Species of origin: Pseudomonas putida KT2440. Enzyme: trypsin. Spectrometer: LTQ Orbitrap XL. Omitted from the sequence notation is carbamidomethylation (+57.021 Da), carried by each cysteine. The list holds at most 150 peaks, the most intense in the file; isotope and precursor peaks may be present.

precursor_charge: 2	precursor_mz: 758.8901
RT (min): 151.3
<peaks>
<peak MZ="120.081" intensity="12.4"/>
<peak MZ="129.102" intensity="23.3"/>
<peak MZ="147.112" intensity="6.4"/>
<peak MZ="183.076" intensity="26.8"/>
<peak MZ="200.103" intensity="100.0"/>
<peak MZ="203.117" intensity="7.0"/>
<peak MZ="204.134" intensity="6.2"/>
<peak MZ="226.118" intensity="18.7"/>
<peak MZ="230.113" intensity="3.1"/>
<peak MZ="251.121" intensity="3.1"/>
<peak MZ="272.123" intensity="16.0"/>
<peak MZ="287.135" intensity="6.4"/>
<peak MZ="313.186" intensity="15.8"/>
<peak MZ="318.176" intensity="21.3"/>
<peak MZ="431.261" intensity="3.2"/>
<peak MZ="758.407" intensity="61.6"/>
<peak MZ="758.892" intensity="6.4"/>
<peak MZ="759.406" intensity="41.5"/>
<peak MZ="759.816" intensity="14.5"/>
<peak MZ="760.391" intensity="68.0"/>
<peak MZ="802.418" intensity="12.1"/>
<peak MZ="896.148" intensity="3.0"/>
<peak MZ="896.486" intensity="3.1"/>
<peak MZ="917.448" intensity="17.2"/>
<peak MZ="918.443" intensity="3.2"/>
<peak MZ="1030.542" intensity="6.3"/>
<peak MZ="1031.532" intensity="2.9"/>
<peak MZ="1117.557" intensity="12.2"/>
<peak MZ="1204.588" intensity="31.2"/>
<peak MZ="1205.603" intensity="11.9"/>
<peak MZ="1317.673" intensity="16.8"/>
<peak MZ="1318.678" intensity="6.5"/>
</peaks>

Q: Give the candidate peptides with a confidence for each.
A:
- AQLSSLDGWQINGK: 99%

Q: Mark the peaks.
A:
129.10 y1-H2O
147.11 y1
183.08 b2-NH3
200.10 b2
204.13 y2
313.19 b3
318.18 y3
431.26 y4
758.89 parent++
802.42 y7
917.45 y8
918.44 y8 isotope
1117.56 y10
1204.59 y11
1317.67 y12
1318.68 y12 isotope